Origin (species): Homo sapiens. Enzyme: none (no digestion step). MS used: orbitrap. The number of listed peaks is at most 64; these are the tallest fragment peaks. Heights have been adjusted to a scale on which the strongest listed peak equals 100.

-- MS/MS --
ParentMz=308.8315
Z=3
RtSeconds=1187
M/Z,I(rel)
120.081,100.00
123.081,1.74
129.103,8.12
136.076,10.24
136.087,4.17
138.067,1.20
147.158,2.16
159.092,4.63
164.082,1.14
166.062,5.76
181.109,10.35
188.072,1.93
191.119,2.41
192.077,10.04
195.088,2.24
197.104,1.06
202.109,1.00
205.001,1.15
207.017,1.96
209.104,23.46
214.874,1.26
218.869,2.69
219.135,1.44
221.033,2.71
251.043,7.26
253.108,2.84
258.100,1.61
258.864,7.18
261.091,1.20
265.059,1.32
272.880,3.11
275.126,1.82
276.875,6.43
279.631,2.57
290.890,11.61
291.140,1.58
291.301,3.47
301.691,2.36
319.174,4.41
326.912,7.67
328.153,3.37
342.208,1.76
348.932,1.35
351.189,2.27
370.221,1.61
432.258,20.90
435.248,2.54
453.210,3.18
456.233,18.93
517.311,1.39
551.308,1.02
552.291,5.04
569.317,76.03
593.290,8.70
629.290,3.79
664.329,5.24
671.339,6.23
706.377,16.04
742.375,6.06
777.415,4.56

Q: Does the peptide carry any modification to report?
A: Negative.

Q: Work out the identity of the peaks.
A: 219.135 -> y2 +SL; 432.258 -> y4 +GR; 569.317 -> y5 +H; 706.377 -> y6 +H; 777.415 -> y7 +A; 551.308 -> y5-H2O; 552.291 -> y5-NH3; 191.119 -> a2; 181.109 -> AH-CO internal; 195.088 -> HG internal; 209.104 -> AH internal; 275.126 -> HH internal; 351.189 -> HGR internal; 120.081 -> imm. F

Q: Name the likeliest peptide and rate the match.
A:
  FAHHGRSL (confidence 99%)

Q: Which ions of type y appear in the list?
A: y2, y4, y5, y6 and y7.

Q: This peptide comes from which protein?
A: Interferon regulatory factor 4 (IRF4, Q15306), residues 371 to 378.

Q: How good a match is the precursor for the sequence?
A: Theory gives m/z 308.8315; the error is then +0.1 ppm.